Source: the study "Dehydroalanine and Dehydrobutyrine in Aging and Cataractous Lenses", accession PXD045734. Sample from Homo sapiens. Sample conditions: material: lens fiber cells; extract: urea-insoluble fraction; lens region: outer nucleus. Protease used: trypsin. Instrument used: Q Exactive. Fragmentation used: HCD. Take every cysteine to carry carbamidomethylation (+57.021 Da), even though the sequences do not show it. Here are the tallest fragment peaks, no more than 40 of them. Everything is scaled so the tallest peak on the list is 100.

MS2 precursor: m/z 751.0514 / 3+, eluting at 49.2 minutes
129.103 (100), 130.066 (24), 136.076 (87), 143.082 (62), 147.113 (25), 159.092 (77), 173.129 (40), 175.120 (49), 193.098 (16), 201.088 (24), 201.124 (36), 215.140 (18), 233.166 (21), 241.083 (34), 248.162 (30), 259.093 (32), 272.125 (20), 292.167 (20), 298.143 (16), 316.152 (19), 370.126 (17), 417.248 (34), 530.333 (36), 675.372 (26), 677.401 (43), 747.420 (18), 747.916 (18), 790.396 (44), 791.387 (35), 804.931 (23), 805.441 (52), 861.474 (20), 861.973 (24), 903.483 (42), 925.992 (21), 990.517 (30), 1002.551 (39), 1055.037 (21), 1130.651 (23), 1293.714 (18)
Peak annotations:
| m/z | ion |
|---|---|
| 147.113 | y1 |
| 248.162 | y2 |
| 675.372 | y6 |
| 790.396 | y7 |
| 903.483 | y8 |
| 1002.551 | y9 |
| 1130.651 | y10 |
| 1293.714 | y11 |
| 747.420 | y13++ |
| 804.931 | y14++ |
| 861.474 | y15++ |
| 925.992 | y16++ |
| 990.517 | y17++ |
| 1055.037 | y18++ |
| 143.082 | b2 |
| 272.125 | b3 |
| 129.103 | y1-H2O |
| 173.129 | internal SL-CO |
| 201.088 | internal AE |
| 201.124 | internal SL |
| 215.140 | internal LT |
| 241.083 | internal EE-H2O |
| 259.093 | internal EE |
| 292.167 | internal YK |
| 298.143 | internal IN[Deamidated]S-H2O |
| 316.152 | internal IN[Deamidated]S |
| 136.076 | immonium Y |
| 747.916 | y13++ isotope |
| 861.973 | y15++ isotope |
Candidate sequences:
  AAEEEIN[Deamidated]SLYKVIDEANLTK, 98%
PTMs: deamidation on N7
Calculated mass: 2250.1267 Da
Matched intensity: 70%
Bonds covered: 14 of 19
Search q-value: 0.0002
Source protein: Phakinin (BFSP2, Q13515)
Precursor neutral mass: 2250.132 Da
Order taken from the database: S8-L9, E15-L18